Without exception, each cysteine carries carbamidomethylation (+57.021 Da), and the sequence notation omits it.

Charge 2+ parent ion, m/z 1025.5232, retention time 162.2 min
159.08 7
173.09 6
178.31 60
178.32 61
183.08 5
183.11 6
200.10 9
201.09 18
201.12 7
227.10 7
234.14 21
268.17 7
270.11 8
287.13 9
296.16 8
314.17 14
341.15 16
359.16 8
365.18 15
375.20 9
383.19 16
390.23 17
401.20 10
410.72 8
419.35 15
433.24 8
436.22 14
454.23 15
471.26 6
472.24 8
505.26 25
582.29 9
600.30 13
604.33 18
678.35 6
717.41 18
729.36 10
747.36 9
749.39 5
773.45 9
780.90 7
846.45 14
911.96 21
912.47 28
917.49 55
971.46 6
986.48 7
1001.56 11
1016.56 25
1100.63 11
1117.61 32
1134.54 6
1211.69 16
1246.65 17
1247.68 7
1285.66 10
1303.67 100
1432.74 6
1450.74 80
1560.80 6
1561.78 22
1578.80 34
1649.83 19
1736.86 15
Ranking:
1. EALSAQFGETVAELVDGVSK [near certain, 99%]
Modifications: none
Calculated monoisotopic mass: 2049.0266 Da
Share of listed intensity explained: 66%
Ions assigned:
159.08 int(SA)
173.09 a2
183.08 b2-H2O
183.11 int(LS-H2O)
200.10 int(AQ)
201.09 b2
201.12 int(LS)
234.14 y2
287.13 int(SAQ)
296.16 b3-H2O
314.17 b3
359.16 int(DGVS)
383.19 b4-H2O
390.23 y4
401.20 b4
454.23 b5-H2O
472.24 b5
505.26 y5
582.29 b6-H2O
600.30 b6
604.33 y6
717.41 y7
729.36 b7-H2O
747.36 b7
780.90 y15-H2O^2
846.45 y8
917.49 y9
1016.56 y10
1117.61 y11
1246.65 y12
1285.66 y13-H2O
1303.67 y13
1432.74 y14-H2O
1450.74 y14
1561.78 y15-NH3
1578.80 y15
1649.83 y16
1736.86 y17

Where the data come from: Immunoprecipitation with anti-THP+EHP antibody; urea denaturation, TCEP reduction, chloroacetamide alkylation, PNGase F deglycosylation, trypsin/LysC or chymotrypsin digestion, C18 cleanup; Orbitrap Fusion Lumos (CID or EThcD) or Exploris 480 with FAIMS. Experimental condition: organism: Homo sapiens; method: Orbitrap Fusion Lumos, trypsin digest, EThcD. Protease: trypsin. The technique used to fragment the peptides was HCD.